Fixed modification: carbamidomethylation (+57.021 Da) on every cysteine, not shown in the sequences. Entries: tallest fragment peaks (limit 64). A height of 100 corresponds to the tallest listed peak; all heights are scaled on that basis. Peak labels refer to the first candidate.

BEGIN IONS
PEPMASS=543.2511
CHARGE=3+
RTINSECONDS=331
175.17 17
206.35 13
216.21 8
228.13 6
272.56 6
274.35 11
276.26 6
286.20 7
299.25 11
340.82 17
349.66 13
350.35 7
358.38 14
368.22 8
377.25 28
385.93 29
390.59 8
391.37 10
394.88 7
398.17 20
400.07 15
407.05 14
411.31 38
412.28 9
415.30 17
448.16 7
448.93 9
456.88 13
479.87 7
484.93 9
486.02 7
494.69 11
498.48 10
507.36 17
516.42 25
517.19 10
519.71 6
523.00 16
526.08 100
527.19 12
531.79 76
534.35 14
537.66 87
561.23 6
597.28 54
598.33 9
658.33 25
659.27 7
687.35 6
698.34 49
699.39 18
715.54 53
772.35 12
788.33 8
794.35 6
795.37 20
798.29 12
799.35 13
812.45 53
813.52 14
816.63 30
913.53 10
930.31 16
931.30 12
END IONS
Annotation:
526.08 → y4
537.66 → prec-18^3
597.28 → y5
812.45 → y7
715.54 → b6
698.34 → y6
411.31 → y3
816.63 → b7
658.33 → b5
516.42 → b9^2
699.39 → y6 13C
415.30 → b3
507.36 → b9-18^2
175.17 → y1
930.31 → b8
813.52 → y7 13C
407.05 → y7^2
358.38 → b6^2
206.35 → y3^2
527.19 → y4 13C
299.25 → y5^2 or y8-18^3
274.35 → y2
913.53 → y8
598.33 → y5 13C
412.28 → y3 13C
286.20 → b2
659.27 → b5 13C
687.35 → a6
794.35 → y7-18
Possible sequences:
- REEENGTNTADHVR (confidence 0.99)
Molecular formula: C63H102N24O27
Calculated monoisotopic mass: 1626.7346 Da
Bond coverage: 11 of 13
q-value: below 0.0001

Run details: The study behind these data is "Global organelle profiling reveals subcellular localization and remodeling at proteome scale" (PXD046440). The study covers Homo sapiens and Human coronavirus OC43. Proteins were subjected to digestion with trypsin. Peptides were fragmented with HCD and the spectra were recorded on Orbitrap Fusion Lumos. Fragment tolerance: 0.5 m/z.